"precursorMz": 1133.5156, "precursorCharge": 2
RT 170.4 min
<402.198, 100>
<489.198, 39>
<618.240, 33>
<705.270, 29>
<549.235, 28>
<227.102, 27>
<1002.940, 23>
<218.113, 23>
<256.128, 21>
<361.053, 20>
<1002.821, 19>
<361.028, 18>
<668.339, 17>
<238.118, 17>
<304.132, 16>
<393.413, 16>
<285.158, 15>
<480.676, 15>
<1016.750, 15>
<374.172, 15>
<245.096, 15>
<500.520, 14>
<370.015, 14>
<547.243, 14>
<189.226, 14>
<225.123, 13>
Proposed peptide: ESLPEFDESVWLEGVM(+15.99)PSAQ
Confidence in the match: 60%
Lower-ranked matches: none found
Fragment matches:
y2+	218.113
int. PSA-H2O	238.118
int. PSA	256.128
int. GVM(+15.99)	304.132
int. PEF	374.172
y4+	402.198
int. PEFD	489.198
y5+	549.235
int. PEFDE	618.240
int. PEFDES	705.270

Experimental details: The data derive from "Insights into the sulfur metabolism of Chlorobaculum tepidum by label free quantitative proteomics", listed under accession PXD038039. The specimen is from Chlorobaculum tepidum TLS. The sample: material: whole cell lysate; time: 20 hours post incubation. Proteins were cut into peptides with trypsin. Fragmented using HCD.